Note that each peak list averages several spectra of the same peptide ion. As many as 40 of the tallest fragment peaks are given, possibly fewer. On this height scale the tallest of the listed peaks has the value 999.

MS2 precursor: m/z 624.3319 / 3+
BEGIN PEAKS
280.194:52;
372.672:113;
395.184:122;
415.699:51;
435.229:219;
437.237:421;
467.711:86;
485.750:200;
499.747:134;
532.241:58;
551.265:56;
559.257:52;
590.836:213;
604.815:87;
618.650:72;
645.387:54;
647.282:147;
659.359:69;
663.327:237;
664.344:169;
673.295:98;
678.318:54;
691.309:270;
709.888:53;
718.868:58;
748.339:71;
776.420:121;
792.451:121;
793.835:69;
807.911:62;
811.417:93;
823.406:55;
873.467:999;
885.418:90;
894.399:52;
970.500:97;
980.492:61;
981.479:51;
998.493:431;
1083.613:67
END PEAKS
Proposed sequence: LHSDHTPPIPLLDPYR (99%)
Modified residues: none
Formula: C86H131N23O24
Monoisotopic mass: 1869.9737 Da
Order not fixed by the main ion series: L1-D4, H5-T6, L12-D13, P14-R16
Matched peaks:
* 435.229 = y_3
* 663.327 = y_5
* 776.420 = y_6
* 873.467 = y_7
* 437.237 = y_7 2+
* 1083.613 = y_9
* 590.836 = y_10 2+
* 709.888 = y_12 2+
* 691.309 = b_6
* 885.418 = b_8
* 998.493 = b_9
* 499.747 = b_9 2+
* 604.815 = b_11 2+
* 718.868 = b_13 2+
* 532.241 = y_4-H2O
* 673.295 = b_6-H2O
* 980.492 = b_9-H2O
* 970.500 = a_9
* 618.650 = prec-NH3 3+
* 981.479 = b_9-H2O isotope

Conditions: Derived from Zea mays. Fragmentation mode: CID.